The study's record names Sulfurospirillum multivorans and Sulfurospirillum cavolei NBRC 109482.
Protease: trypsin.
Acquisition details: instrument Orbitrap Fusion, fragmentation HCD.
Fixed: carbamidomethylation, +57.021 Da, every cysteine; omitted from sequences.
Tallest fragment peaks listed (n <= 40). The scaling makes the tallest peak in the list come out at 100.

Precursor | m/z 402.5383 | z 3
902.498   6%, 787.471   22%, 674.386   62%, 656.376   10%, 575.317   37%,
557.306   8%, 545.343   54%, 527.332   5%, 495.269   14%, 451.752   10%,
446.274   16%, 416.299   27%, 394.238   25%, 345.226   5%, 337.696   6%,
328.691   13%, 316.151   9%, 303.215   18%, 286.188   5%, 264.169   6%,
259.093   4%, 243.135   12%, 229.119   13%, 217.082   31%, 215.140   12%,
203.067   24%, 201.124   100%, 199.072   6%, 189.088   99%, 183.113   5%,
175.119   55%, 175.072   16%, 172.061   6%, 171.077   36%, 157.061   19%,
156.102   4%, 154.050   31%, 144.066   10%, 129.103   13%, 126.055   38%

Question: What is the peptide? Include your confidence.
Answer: SESDLEELKR - firm, 99%

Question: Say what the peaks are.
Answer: SD-CO internal = 175.072; y(1) = 175.119; a(2) = 189.088; b(2)-H2O = 199.072; DL-CO internal = 201.124; SD internal = 203.067; LE-CO internal = 215.140; b(2) = 217.082; DL internal = 229.119; LE internal = 243.135; EE internal = 259.093; y(4)-H2O 2+ = 264.169; y(2)-NH3 = 286.188; y(2) = 303.215; SDL internal = 316.151; y(5)-H2O 2+ = 328.691; y(5) 2+ = 337.696; y(6) 2+ = 394.238; y(3) = 416.299; y(7) 2+ = 451.752; y(8) 2+ = 495.269; y(4)-H2O = 527.332; y(4) = 545.343; y(5)-H2O = 656.376; y(5) = 674.386; y(6) = 787.471; y(7) = 902.498